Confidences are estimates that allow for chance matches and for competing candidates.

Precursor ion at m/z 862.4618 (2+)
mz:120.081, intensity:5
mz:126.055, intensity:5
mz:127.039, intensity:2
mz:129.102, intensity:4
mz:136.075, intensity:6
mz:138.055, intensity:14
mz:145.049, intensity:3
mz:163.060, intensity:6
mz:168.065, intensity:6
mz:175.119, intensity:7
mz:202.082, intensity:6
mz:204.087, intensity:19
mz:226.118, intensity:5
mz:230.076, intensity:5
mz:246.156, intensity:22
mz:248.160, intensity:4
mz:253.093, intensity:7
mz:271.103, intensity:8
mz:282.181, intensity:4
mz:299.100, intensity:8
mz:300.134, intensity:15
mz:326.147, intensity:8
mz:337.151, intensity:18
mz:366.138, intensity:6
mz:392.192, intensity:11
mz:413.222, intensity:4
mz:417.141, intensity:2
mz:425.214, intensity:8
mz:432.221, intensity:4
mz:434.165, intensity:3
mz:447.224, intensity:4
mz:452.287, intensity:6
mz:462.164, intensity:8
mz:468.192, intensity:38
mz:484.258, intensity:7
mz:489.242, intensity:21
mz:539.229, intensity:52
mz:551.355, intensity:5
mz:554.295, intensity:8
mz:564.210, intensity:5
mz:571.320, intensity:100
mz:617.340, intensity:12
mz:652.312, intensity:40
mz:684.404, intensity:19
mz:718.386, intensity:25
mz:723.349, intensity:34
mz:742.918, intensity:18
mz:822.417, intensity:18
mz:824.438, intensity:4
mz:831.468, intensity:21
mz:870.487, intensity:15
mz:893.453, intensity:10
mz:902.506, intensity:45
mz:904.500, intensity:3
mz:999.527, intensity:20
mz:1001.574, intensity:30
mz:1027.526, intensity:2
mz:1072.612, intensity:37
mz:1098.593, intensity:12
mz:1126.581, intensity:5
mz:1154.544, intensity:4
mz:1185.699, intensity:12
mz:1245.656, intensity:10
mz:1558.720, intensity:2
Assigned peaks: y1+ at 175.119, y2+ at 246.156, y4+ at 432.221, y5+ at 489.242, y6+ at 617.340, y7+ at 718.386, y8+ at 831.468, y9+ at 902.506, y10+ at 1001.574, y11+ at 1072.612, y12+ at 1185.699, y15++ at 742.918, b3+ at 337.151, b4+ at 468.192, b5+ at 539.229, b6+ at 652.312, b7+ at 723.349, b8+ at 822.417, b9+ at 893.453, int. QP at 226.118, int. PMAL at 413.222, int. PMALA at 484.258
Candidates:
1) [-17.0265]-QQPMALAVALTKGGEAR | 0.99
Chemical formula: C74H126N22O23S | Calculated monoisotopic mass: 1722.9087 Da | Backbone bonds with an ion: 14 of 16 | Protein: Lysosomal alpha-glucosidase (GAA, P10253) | Location: 838-854 | Species: Homo sapiens | Measured neutral mass: 1722.909 Da | Residues whose order the peaks leave open: Q1-Q2, G14-E15

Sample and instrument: The sample originates from Homo sapiens. Cleavage enzyme: trypsin. The method of fragmentation was HCD.